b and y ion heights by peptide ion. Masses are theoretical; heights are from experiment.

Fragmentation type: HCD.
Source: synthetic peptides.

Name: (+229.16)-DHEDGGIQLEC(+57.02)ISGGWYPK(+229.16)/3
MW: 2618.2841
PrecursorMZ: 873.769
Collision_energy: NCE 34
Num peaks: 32
237.1679 20 y2++
318.6996 10 y3++
345.1971 30 b1
363.6664 10 b4++
376.2757 150 y1
392.1772 20 b5++
420.6879 200 b6++
473.3285 999 y2
477.2299 140 b7++
482.2561 30 b2
541.2592 589 b8++
597.8013 170 b9++
611.2986 30 b3
636.3918 210 y3
648.8340 10 y9++
662.3226 170 b10++
726.3256 70 b4
742.3379 90 b11++
783.3470 10 b5
798.8799 10 b12++
822.4711 40 y4
840.3685 70 b6
879.4926 60 y5
899.4174 20 b15++
936.5141 90 y6
953.4526 120 b7
1023.5461 130 y7
1081.5111 70 b8
1136.6301 20 y8
1194.5952 30 b9
1296.6608 20 y9
1323.6378 40 b10

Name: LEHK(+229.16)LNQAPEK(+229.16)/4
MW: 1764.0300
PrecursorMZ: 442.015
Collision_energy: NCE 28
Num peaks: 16
243.1339 10 b2
301.6892 599 y3++
322.1974 50 b6+++
337.2077 20 y4++
364.8836 220 b7+++
369.2290 70 b4++
376.2757 260 y1
380.1928 20 b3
388.5627 40 b8+++
425.7710 120 b5++
482.7925 310 b6++
505.3183 220 y2
546.8218 869 b7++
582.3403 400 b8++
602.3711 999 y3
737.4507 10 b4

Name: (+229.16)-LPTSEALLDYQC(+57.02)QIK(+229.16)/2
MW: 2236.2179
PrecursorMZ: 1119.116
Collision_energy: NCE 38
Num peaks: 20
343.2543 999 b1
376.2757 609 y1
440.3070 40 b2
489.3598 220 y2
541.3547 60 b3
617.4184 110 y3
628.3867 60 b4
757.4293 140 b5
777.4490 170 y4
828.4664 170 b6
905.5076 80 y5
941.5505 120 b7
1054.6345 50 b8
1068.5709 140 y6
1169.6615 110 b9
1183.5979 80 y7
1296.6819 40 y8
1332.7249 10 b10
1409.7660 20 y9
1480.8031 20 y10

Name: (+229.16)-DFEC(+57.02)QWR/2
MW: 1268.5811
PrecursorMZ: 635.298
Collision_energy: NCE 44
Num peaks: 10
175.1190 999 y1
345.1971 999 b1
361.1983 220 y2
489.2568 70 y3
492.2656 639 b2
649.2875 220 y4
778.3301 50 y5
781.3388 230 b4
909.3974 80 b5
925.3985 300 y6

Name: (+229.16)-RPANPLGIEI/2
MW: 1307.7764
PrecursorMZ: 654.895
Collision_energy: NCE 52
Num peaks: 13
132.1019 200 y1
261.1445 20 y2
374.2286 20 y3
383.2321 999 b5++
386.2713 420 b1
439.7741 110 b6++
468.2849 110 b7++
483.3241 50 b2
554.3612 140 b3
668.4041 500 b4
765.4569 40 b5
878.5410 50 b6
935.5624 90 b7